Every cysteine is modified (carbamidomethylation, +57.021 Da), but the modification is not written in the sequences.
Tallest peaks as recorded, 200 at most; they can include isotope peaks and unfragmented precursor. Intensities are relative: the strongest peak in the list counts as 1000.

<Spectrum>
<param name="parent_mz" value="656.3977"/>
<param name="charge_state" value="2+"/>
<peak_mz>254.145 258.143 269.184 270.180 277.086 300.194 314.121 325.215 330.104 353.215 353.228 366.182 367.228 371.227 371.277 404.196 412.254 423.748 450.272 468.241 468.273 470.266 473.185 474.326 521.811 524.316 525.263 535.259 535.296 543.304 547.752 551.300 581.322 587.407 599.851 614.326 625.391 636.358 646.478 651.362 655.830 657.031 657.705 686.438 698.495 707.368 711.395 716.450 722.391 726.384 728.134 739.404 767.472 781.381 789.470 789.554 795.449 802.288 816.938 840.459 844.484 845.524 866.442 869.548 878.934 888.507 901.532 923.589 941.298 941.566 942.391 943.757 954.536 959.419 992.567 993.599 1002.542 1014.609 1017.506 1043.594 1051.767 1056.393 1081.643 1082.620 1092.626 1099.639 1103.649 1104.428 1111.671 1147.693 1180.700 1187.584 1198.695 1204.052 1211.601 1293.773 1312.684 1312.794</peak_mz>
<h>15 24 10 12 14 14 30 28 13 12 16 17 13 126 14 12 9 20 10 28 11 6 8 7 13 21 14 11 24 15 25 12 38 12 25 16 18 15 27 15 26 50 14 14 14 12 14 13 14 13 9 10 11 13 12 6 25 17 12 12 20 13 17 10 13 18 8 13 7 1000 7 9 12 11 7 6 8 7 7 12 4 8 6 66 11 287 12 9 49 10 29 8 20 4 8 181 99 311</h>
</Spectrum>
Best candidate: LVGTPGAELLK(+86.04)K
Reliability: moderate, 70%
Other possibilities: LVGTPGAELLKK(+86.04) (very weak, 20%)
Source protein: Mitogen-activated protein kinase 14 (Mapk14, P47811) | Location: 238-249 | Observed mass: 1310.781 Da
Peak assignments, assuming the first: 258.143: internal VGT | 270.180: b3 | 353.215: b4-H2O | 371.227: b4 | 450.272: b5-H2O | 468.241: internal PGAEL | 468.273: b5 | 474.326: y3 | 521.811: y9++ | 581.322: internal PGAELL | 587.407: y4 | 599.851: y11++ | 707.368: b8-H2O | 716.450: y5 | 941.566: y8 | 1082.620: y10-NH3 | 1099.639: y10 | 1180.700: y11-H2O | 1198.695: y11

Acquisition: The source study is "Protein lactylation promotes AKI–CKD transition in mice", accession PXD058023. The sample was prepared from Mus musculus. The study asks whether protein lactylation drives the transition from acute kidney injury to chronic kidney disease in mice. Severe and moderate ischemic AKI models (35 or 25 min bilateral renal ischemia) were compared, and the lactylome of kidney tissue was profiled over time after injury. The sample: material: kidney. The protease used was trypsin. Source instrument: timsTOF Pro. The peak lists were processed by MaxQuant, which moves fragments of known charge to their 1+ m/z.